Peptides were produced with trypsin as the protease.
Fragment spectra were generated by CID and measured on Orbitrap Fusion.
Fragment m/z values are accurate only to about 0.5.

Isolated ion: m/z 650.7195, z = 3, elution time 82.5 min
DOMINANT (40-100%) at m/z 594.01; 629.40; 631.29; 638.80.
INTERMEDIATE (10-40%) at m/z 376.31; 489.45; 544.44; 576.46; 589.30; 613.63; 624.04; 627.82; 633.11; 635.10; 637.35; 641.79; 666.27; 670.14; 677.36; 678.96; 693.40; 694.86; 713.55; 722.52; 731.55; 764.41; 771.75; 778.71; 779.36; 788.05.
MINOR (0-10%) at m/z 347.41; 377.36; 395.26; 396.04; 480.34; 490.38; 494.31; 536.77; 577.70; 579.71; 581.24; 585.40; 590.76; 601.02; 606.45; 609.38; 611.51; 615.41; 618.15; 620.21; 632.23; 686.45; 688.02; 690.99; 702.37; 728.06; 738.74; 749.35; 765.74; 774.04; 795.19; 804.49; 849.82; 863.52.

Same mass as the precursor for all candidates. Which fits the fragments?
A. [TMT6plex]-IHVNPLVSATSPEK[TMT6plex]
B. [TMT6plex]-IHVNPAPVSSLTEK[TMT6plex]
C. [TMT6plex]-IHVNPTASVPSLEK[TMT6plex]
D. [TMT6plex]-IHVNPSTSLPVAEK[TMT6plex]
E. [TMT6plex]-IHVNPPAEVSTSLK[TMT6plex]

Answer E: [TMT6plex]-IHVNPPAEVSTSLK[TMT6plex]. The b and y ion matches total 12 for A, 12 for B, 13 for C, 15 for D and 21 for E.

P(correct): 99%
Explained peaks: y1 (376.31), y1 isotope (377.36), b2 (480.34), y2 (489.45), b8^2+ (544.44), y3 (576.46), b9^2+ (594.01), y10^2+ (629.40), b10^2+ (637.35), y4 (677.36), y11^2+ (686.45), b11^2+ (688.02), b4 (693.40), b12-18^2+ (722.52), b12^2+ (731.55), y5 (764.41), b13^2+ (788.05), y13^2+ (804.49), y6 (863.52)